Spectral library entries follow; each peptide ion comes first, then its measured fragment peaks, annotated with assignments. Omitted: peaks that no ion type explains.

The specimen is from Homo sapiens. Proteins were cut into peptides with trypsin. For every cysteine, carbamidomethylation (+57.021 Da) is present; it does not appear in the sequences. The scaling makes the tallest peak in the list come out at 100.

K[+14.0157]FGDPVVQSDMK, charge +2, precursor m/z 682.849
120.081[2] (immonium F)
129.102[15] (y(1)-18)
130.086[8] (y(1)-17)
147.113[15] (y(1))
197.129[2] (int PV)
278.153[23] (y(2))
296.195[2] (int PVV)
347.208[2] (b(3))
393.180[3] (y(3))
424.253[2] (int PVVQ)
462.235[45] (b(4))
480.212[6] (y(4))
591.246[3] (y(5)-17)
608.275[5] (y(5))
630.361[3] (a(6))
658.357[12] (b(6))
707.341[6] (y(6))
729.430[2] (a(7))
757.422[12] (b(7))
903.461[32] (y(8))
1075.511[7] (y(10))
1087.539[33] (b(10))
1218.592[4] (b(11))
1222.587[4] (y(11))
1364.690[100] (p)
Probability correct: 0.90

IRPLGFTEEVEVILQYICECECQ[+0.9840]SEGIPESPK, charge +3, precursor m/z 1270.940
147.113[3] (y(1))
242.150[3] (int LQ)
244.166[11] (y(2))
253.166[3] (b(2)-17)
270.192[3] (b(2))
290.080[3] (int CE)
314.135[4] (int PES)
331.197[15] (y(3))
539.283[5] (y(5)-18)
557.293[100] (y(5))
727.399[10] (y(7))
742.409[6] (b(13)^2+)
856.444[4] (y(8))
943.471[4] (y(9))
1043.554[9] (b(9))
1142.619[10] (b(10))
1232.546[6] (y(11))
1361.589[4] (y(12))
1370.731[40] (b(12))
1455.823[3] (a(13))
1483.814[27] (b(13))
1521.621[8] (y(13))
1568.907[3] (a(14))
1596.901[18] (b(14))
1650.676[3] (y(14))
1724.955[4] (b(15))
1725.951[7] (b(15) isotope)
1888.024[8] (b(16))
1923.770[5] (y(16))
2001.104[12] (b(17))
2290.167[3] (b(19))
Probability correct: 0.98

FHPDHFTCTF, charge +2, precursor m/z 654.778
120.081[52] (immonium F)
166.087[11] (y(1))
257.140[33] (a(2))
267.135[7] (y(2))
285.135[100] (b(2))
350.146[14] (int HPD)
497.213[17] (b(4))
634.275[8] (b(5))
758.298[12] (int PDHFTC)
1006.413[7] (y(8)-18)
1024.422[35] (y(8))
Probability correct: 0.99